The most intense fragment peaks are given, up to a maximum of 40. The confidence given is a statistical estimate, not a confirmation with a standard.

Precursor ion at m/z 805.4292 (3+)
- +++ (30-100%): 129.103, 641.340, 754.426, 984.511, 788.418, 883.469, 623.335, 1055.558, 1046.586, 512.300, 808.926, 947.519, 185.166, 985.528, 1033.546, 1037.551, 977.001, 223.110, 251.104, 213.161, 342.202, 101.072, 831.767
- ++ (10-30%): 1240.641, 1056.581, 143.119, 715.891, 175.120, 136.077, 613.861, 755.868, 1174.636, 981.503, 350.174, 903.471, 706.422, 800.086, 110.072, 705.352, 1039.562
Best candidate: IMLHQPLGGVQGQATEIEIH(ox)AR
P(correct): 0.70
Peak labels:
175.120: y1
512.300: y4
641.340: y5
754.426: y6
883.469: y7
984.511: y8
1055.558: y9
1240.641: y11
623.335: b5
947.519: b9
1046.586: b10
1174.636: b11
715.891: b14(2+)
1037.551: y9-H2O
101.072: Q immonium
110.072: H immonium

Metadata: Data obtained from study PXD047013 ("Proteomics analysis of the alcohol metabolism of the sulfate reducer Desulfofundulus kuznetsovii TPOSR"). Source organism: Desulfofundulus sp. TPOSR. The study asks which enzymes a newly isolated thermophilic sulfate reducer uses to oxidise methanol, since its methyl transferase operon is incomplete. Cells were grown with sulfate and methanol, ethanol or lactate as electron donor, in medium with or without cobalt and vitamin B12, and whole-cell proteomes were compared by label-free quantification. Conditions of this sample: strain: TPOSR (DSM 110707); genome: GCF_011393055.1; material: cells; treatment: lactate (20 mM) as electron donor; time: mid-exponential phase. Protein cleavage by trypsin. The instrument was Orbitrap Exploris 480, and the fragmentation method was HCD.